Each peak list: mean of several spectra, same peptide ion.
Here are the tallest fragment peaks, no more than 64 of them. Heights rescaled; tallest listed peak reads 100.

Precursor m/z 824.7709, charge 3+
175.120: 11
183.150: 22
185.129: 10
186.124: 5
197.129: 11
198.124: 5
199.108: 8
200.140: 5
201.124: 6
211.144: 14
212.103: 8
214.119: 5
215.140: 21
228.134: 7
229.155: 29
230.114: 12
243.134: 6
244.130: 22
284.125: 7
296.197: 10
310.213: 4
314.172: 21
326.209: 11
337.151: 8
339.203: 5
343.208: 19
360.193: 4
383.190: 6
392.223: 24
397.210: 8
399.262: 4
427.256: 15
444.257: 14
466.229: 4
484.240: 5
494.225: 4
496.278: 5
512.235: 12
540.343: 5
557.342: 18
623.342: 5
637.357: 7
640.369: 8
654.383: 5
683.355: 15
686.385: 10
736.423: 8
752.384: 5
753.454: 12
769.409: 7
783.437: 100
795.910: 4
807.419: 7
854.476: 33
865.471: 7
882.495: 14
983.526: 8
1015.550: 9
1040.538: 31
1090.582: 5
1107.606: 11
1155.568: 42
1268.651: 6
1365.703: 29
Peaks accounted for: y7 783.437 | y11 1155.568 | y8 854.476 | y10 1040.538 | y13 1365.703 | y7^2 392.223 | internal PL-CO 183.150 | b3 314.172 | internal LT 215.140 | y3 343.208 | y5 557.342 | b4 427.256 | y13^2 683.355 | internal PL 211.144 | y4 444.257 | b8 882.495 | b7 753.454 | internal PLDGE 512.235 | internal LT-H2O 197.129 | y1 175.120 | b10 1107.606 | b2 185.129 | y6 686.385 | b7-NH3 736.423 | internal TP 199.108 | y9 983.526 | b8-NH3 865.471 | internal LN 228.134 | b6-NH3 637.357 | internal EL 243.134 | y12 1268.651 | internal PLDG 383.190 | b6 654.383 | b5 540.343 | internal LN-CO 200.140 | internal QPL 339.203 | b10-NH3 1090.582 | y4-NH3^2 214.119 | a4 399.262 | y15^2 795.910
ID: IAELLNVEPQPLDGEAPELTPAR, 0.99
PTMs: none
Elemental formula: C109H178N28O37
Theoretical neutral mass: 2471.2908 Da
Backbone bonds with an ion: 19 of 22
Order not shown by the fragments: I1-A2, P9-Q10, P21-A22

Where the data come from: The specimen is from Escherichia coli. Frag. method: HCD.